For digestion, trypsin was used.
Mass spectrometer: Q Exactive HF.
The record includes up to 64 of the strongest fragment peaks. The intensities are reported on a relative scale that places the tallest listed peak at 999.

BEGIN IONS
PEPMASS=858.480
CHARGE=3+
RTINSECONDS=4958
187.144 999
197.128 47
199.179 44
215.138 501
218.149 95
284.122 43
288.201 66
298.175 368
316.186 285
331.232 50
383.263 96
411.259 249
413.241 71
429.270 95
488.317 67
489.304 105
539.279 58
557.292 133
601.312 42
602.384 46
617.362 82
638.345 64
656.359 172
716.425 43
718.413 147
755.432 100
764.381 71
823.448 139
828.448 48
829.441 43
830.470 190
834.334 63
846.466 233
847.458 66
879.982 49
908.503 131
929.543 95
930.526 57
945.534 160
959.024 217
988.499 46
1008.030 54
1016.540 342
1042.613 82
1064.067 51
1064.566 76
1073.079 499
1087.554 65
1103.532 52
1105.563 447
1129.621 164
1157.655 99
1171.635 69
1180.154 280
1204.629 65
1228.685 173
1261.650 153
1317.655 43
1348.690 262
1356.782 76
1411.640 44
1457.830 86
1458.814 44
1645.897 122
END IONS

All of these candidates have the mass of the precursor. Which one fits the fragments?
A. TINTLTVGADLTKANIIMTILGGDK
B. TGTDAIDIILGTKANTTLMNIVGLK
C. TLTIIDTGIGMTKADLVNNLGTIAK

C, i.e. TLTIIDTGIGMTKADLVNNLGTIAK. Matches among the b and y ions: 2 for A, 2 for B and 24 for C.

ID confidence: 99%
Peak identities: 187.14 a2, 215.14 b2, 1073.08 y21(2+), 298.18 b3-H2O, 1016.54 y20(2+), 316.19 b3, 1180.15 y23(2+), 411.26 b4-H2O, 959.02 y19(2+), 830.47 y8, 1228.69 y12, 1129.62 y22(2+), 823.45 y16(2+), 908.50 y18(2+), 1645.90 y16, 489.30 y5, 1157.66 y11, 929.54 y9, 429.27 b4, 218.15 y2, 1457.83 y14, 1042.61 y10, 1356.78 y13, 1064.57 y21-NH3(2+), 1171.64 y23-NH3(2+), 1008.03 y20-NH3(2+), 1064.07 y21-H2O(2+), 331.23 y3, 879.98 y17(2+), 197.13 b2-H2O, 602.38 y6, 716.43 y7